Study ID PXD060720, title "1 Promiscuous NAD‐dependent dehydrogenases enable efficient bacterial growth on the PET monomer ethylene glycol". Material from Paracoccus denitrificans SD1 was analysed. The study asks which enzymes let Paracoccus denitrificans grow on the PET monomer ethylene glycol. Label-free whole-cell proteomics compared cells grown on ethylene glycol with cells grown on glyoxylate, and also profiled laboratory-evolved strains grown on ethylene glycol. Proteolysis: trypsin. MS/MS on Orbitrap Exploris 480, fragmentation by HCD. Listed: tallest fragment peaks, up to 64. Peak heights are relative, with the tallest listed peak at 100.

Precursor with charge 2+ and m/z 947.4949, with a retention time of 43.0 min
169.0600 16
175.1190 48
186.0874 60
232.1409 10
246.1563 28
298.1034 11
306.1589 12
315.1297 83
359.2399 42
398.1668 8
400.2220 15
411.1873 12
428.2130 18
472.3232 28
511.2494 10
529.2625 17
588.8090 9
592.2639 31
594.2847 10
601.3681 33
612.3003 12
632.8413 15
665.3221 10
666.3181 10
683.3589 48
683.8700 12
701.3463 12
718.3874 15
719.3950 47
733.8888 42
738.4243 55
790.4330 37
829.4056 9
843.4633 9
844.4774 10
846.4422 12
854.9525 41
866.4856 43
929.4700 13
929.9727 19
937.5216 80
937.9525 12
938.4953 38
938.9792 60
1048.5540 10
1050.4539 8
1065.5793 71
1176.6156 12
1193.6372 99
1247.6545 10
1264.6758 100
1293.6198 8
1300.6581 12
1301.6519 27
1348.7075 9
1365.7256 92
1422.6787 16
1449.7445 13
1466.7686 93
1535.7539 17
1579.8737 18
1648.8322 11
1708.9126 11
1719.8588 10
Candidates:
- GQELTTAQQAQHEILAR (99%)
Modifications: none
Chemical formula: C79H132N26O28
Error: +2.5 ppm
Intensity explained: 83%
Backbone bonds with an ion: 15 of 16
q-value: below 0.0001
Source protein: ParB/Sulfiredoxin domain-containing protein (Pden_3840, A1B8R2)
Taxon: Paracoccus denitrificans
Order not shown by the fragments: G1-Q2
What each peak is: 169.0600 b_2-NH3 | 175.1190 y_1 | 186.0874 b_2 | 246.1563 y_2 | 298.1034 b_3-NH3 | 315.1297 b_3 | 359.2399 y_3 | 400.2220 a_4 | 411.1873 b_4-NH3 | 428.2130 b_4 | 472.3232 y_4 | 511.2494 b_5-H2O | 529.2625 b_5 | 588.8090 y_10-NH3++ | 601.3681 y_5 | 612.3003 b_6-H2O | 632.8413 y_11++ | 683.3589 y_12++ | 701.3463 b_7 | 733.8888 y_13++ | 738.4243 y_6 | 790.4330 y_14++ | 829.4056 b_8 | 846.4422 y_15-NH3++ | 854.9525 y_15++ | 866.4856 y_7 | 937.5216 y_8 | 938.4953 prec-H2O++ | 938.9792 prec-NH3++ | 1048.5540 y_9-NH3 | 1065.5793 y_9 | 1176.6156 y_10-NH3 | 1193.6372 y_10 | 1247.6545 y_11-NH3 | 1264.6758 y_11 | 1293.6198 b_12 | 1348.7075 y_12-NH3 | 1365.7256 y_12 | 1449.7445 y_13-NH3 | 1466.7686 y_13 | 1535.7539 b_14 | 1648.8322 b_15 | 1708.9126 y_15 | 1719.8588 b_16